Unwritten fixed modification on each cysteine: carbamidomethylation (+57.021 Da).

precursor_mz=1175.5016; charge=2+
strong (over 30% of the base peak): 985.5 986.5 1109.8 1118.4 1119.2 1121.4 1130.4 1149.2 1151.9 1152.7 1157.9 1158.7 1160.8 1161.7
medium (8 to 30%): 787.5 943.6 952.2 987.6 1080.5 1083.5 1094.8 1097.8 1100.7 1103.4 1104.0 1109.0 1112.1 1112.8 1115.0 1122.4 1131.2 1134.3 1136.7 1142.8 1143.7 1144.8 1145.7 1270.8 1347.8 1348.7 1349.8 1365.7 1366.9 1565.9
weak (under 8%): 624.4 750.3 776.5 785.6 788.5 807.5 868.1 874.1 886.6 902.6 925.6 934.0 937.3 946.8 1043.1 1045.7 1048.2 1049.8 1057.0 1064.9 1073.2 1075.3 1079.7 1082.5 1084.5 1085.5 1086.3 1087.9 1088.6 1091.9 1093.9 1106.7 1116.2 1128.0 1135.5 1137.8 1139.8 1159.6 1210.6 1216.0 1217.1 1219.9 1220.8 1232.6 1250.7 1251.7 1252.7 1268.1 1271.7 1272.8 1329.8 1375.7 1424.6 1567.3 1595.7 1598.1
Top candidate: no reliable match
Neutral mass: 2348.989 Da

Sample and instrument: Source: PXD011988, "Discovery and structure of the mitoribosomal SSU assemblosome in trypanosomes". The sample material stems from Trypanosoma brucei brucei TREU927. Recorded for this sample: strain: TREU927; material: affinity-purified mitoribosomal small subunit assembly intermediate. Proteolysis: trypsin. Tandem mass spectra were obtained on LTQ Orbitrap Elite. Fragment masses are of low resolution, good to about 0.5 m/z.